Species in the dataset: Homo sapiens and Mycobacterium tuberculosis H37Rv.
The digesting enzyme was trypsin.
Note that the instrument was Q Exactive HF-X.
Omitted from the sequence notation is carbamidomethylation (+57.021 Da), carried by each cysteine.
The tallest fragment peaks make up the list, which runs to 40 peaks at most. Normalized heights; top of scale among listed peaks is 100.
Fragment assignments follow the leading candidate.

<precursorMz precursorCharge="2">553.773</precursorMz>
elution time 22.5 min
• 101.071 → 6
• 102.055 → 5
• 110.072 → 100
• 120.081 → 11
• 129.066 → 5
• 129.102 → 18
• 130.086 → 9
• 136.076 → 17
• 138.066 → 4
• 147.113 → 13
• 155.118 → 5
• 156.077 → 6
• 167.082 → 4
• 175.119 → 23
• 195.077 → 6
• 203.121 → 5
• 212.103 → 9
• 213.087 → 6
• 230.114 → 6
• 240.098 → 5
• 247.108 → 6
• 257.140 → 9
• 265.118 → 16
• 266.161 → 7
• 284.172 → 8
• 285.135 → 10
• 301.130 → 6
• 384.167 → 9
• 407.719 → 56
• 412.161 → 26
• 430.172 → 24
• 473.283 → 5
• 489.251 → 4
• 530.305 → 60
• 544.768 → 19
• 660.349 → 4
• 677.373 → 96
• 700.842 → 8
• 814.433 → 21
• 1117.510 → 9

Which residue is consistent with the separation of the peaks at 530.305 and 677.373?
The separation is 147.068, consistent with phenylalanine (F) at residue mass 147.068.

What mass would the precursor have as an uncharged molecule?
(m/z − 1.00728) × 2 = 1105.531 Da.

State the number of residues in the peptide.
9 residues.

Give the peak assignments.
175.12,y1+ +R
473.28,y4+ +QAV
530.31,y5+ +G
677.37,y6+ +F
814.43,y7+ +H
407.72,y7++
489.25,y8++ +Y
430.17,b3+ +EYH
257.14,y5-NH3++
660.35,y6-NH3+
412.16,b3-H2O+
102.06,a1+
265.12,a2+
544.77,precursor-H2O++
285.14,internal HF
301.13,internal YH
101.07,immonium Q
110.07,immonium H
120.08,immonium F
136.08,immonium Y

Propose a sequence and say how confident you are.
EYHFGQAVR
Probability correct: 0.99

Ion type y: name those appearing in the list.
y1, y4, y5, y6, y7 and y8.

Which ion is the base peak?
m/z 110.072 is immonium H: the immonium ion of histidine.

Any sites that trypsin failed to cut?
Count: 0.

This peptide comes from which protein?
Complement factor H (CFH, P08603, Homo sapiens), residues 167 to 175.